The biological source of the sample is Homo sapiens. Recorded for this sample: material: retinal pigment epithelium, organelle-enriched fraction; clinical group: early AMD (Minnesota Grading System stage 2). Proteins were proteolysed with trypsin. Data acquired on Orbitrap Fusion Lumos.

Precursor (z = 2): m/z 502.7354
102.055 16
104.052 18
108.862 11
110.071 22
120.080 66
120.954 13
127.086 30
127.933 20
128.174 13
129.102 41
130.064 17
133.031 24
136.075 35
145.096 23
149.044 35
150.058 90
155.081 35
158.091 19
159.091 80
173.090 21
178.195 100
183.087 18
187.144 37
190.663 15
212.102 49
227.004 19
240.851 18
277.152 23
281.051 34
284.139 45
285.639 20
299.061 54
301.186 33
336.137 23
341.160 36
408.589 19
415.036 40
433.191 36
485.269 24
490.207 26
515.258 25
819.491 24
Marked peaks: 104.052 is imm(M), 145.096 is a2, 150.058 is y1, 155.081 is b2-H2O, 159.091 is imm(W), 173.090 is b2, 212.102 is b3-H2O, 336.137 is y2, 341.160 is int WGP, 433.191 is y3, 490.207 is y4, 515.258 is b5
Rank 1: ATGVWGPWM
How sure: secure
Modified residues: none; Intensity explained: 34%; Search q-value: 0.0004; Species: Homo sapiens; Measured neutral mass: 1003.456 Da; Stretches of unproven order: A1-T2, G3-W5